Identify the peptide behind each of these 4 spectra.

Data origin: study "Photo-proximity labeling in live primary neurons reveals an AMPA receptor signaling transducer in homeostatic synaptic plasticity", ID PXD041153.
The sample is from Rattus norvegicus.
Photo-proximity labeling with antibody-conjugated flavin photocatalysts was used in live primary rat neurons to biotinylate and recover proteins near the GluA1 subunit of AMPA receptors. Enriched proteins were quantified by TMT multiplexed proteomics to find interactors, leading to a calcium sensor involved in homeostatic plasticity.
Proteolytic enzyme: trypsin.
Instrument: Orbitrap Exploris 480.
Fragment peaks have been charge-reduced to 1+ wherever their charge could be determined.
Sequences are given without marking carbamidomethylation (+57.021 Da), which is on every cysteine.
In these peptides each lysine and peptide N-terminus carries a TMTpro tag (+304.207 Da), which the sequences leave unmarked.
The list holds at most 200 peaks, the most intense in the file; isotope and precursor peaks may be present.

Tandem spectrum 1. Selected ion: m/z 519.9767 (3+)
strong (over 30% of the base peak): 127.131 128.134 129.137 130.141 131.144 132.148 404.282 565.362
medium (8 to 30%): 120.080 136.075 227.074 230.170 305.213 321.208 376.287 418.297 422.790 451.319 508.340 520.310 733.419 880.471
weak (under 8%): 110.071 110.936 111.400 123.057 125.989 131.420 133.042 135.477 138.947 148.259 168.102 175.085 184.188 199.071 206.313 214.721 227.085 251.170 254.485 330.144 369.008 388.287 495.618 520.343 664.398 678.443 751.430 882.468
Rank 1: VPYSELGGK, probability 99%
Calculated monoisotopic mass: 1556.9059 Da; Error: +1.5 ppm; Bond coverage: 7 of 8; Organism: Rattus norvegicus
Fragment ions: reporter ion = 127.131 | reporter ion = 128.134 | reporter ion = 129.137 | reporter ion = 130.141 | reporter ion = 131.144 | reporter ion = 132.148 | imm Y = 136.075 | cleaved tag = 305.213 | a1 = 376.287 | b1 = 404.282 | y1 = 451.319 | y2 = 508.340 | y3 = 565.362 | b3 = 664.398 | y4 = 678.443 | b4-H2O = 733.419 | b4 = 751.430 | b5 = 880.471

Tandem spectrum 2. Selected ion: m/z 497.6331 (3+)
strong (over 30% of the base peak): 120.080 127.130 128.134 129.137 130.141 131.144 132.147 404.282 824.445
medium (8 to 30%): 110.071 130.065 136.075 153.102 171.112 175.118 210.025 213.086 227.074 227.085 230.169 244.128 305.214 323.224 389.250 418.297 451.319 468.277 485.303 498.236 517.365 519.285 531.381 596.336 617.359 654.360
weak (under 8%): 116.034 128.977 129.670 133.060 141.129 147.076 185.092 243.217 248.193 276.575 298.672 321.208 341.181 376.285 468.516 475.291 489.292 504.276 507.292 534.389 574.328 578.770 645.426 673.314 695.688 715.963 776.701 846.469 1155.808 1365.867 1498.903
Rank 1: VLQTQLDTLR, probability 99%
Calculated monoisotopic mass: 1489.8789 Da; Error: -0.9 ppm; Bond coverage: 7 of 9; Organism: Rattus norvegicus
Fragment ions: reporter ion = 127.130 | reporter ion = 128.134 | reporter ion = 129.137 | reporter ion = 130.141 | reporter ion = 131.144 | reporter ion = 132.147 | y1 = 175.118 | y4-NH3²⁺ = 244.128 | cleaved tag = 305.214 | a1 = 376.285 | y3 = 389.250 | b1 = 404.282 | y4 = 504.276 | b2 = 517.365 | y5 = 617.359 | b3 = 645.426 | y7 = 846.469

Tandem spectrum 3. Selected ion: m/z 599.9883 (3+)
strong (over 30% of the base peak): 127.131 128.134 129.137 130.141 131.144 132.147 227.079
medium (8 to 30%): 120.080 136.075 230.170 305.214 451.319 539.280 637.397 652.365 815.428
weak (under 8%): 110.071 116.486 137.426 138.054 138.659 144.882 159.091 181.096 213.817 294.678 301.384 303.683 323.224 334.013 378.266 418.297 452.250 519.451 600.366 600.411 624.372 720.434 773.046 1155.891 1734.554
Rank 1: M[Oxidation]SIYQAM[Oxidation]WK, probability 99%
Calculated monoisotopic mass: 1796.9450 Da; Error: -1.1 ppm; Bond coverage: 6 of 8; Organism: Rattus norvegicus
Fragment ions: reporter ion = 127.131 | reporter ion = 128.134 | reporter ion = 129.137 | reporter ion = 130.141 | reporter ion = 131.144 | reporter ion = 132.147 | imm Y = 136.075 | imm W = 159.091 | cleaved tag = 305.214 | y1 = 451.319 | b1 = 452.250 | b2 = 539.280 | a3 = 624.372 | y2 = 637.397 | b3 = 652.365 | y3-CH4SO = 720.434 | b4 = 815.428

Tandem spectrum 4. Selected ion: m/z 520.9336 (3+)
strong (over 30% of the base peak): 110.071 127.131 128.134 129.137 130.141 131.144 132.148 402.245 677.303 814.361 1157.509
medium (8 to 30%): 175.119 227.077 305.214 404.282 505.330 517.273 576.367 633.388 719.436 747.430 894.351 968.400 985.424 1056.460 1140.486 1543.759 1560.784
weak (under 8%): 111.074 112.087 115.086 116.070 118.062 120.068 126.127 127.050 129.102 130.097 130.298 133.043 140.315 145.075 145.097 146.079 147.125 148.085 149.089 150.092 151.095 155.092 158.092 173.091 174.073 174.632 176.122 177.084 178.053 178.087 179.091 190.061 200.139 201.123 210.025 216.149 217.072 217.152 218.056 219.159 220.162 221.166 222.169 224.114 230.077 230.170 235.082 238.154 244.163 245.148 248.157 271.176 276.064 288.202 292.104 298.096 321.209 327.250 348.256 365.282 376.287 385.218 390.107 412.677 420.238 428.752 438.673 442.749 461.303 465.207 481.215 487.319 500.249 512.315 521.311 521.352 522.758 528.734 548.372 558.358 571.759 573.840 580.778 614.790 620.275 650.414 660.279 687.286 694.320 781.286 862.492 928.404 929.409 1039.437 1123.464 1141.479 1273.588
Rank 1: VTAGNHCDNLR, probability 99%
Calculated monoisotopic mass: 1559.7799 Da; Error: -0.6 ppm; Bond coverage: 10 of 10
Fragment ions: imm H = 110.071 | imm H iso1 = 111.074 | imm R-NH3 = 112.087 | reporter ion = 126.127 | reporter ion = 127.131 | reporter ion = 128.134 | reporter ion = 129.137 | reporter ion = 130.141 | reporter ion = 131.144 | reporter ion = 132.148 | imm C(cam) = 133.043 | TA-CO internal = 145.097 | y1-NH3 = 158.092 | TA internal = 173.091 | y1 = 175.119 | y1 iso1 = 176.122 | DN internal = 230.077 | y2-NH3 = 271.176 | CD internal = 276.064 | y2 = 288.202 | HC internal = 298.096 | cleaved tag = 305.214 | a1 = 376.287 | y3-NH3 = 385.218 | CDN internal = 390.107 | y3 = 402.245 | b1 = 404.282 | b6²⁺ = 442.749 | b2-H2O = 487.319 | y4-NH3 = 500.249 | b2 = 505.330 | y4 = 517.273 | b7²⁺ = 522.758 | y9²⁺ = 528.734 | a3 = 548.372 | b3-H2O = 558.358 | b8-NH3²⁺ = 571.759 | b3 = 576.367 | b4 = 633.388 | y5-NH3 = 660.279 | y5 = 677.303 | a5 = 719.436 | b5 = 747.430 | y6 = 814.361 | y7 = 928.404 | y7 iso1 = 929.409 | y8-NH3 = 968.400 | y8 = 985.424 | y9-NH3 = 1039.437 | y9 = 1056.460 | y10-NH3 = 1140.486 | y10 = 1157.509 | b9 = 1273.588 | precursor = 1560.784